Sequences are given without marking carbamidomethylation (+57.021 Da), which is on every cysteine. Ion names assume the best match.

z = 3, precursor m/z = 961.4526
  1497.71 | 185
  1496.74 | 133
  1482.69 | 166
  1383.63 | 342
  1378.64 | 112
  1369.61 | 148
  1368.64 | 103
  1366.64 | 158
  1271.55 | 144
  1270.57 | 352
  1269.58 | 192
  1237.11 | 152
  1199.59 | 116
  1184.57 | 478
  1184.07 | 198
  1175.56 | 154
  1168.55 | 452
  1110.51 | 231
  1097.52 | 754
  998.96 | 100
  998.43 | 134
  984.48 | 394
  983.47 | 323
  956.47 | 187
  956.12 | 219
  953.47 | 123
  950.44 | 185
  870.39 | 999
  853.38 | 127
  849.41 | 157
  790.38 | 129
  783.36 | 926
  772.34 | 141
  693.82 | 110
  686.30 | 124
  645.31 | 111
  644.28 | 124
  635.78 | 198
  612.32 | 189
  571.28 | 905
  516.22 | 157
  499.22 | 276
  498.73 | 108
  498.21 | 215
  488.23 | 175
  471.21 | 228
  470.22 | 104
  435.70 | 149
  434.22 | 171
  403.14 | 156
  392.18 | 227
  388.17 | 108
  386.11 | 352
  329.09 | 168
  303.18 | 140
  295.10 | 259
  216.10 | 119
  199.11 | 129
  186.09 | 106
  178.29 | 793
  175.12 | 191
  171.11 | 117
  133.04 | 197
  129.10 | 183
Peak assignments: 175.12 [y(1) +R], 303.18 [y(2) +Q], 434.22 [y(3) +M], 571.28 [y(4) +H], 686.30 [y(5) +D], 783.36 [y(6) +P], 392.18 [y(6)++], 870.39 [y(7) +S], 435.70 [y(7)++], 983.47 [y(8) +L], 1097.52 [y(9) +N], 1168.55 [y(10) +A], 1269.58 [y(11) +T], 1383.63 [y(12) +N], 1496.74 [y(13) +L], 1184.07 [y(20)++], 186.09 [b(2) +QG], 403.14 [b(4) +CG], 516.22 [b(5) +I], 644.28 [b(11)++], 693.82 [b(12)++ +V], 950.44 [b(17)++], 1175.56 [y(20)-NH3++], 329.09 [b(3)-NH3], 386.11 [b(4)-NH3], 498.21 [b(5)-H2O], 498.73 [b(9)-H2O++], 499.22 [b(9)-NH3++], 1110.51 [b(10)-NH3], 635.78 [b(11)-NH3++], 1369.61 [b(12)-NH3], 1482.69 [b(13)-NH3], 488.23 [a(5)], 171.11 [int. GI], 199.11 [int. PT], 216.10 [int. NT], 388.17 [int. GCGI], 612.32 [int. PTHYI], 133.04 [immonium C(cam)], 1184.57 [y(20)++ iso1]
Candidate: QGCGIPTHYICVLNTANLSPDHMQR (99%)
Intensity explained: 69%
Bond coverage: 17 of 24
Protein match: Piwi-like protein 2 (Piwil2, Q8CDG1)
Protein's organism: Mus musculus
Measured neutral mass: 2881.336 Da
Order not shown by the fragments: Q1-G2, C3-G4, P6-C11

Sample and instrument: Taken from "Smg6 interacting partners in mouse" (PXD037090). Species sampled: Mus musculus. Sample conditions: material: chromatoid body from testis; genotype: control (Smg6 floxed, Ngn3-Cre negative); extract: DDX4 immunoprecipitation (chromatoid body isolation). The proteins underwent trypsin digestion. The instrument was LTQ Orbitrap Elite, and the fragmentation method was HCD.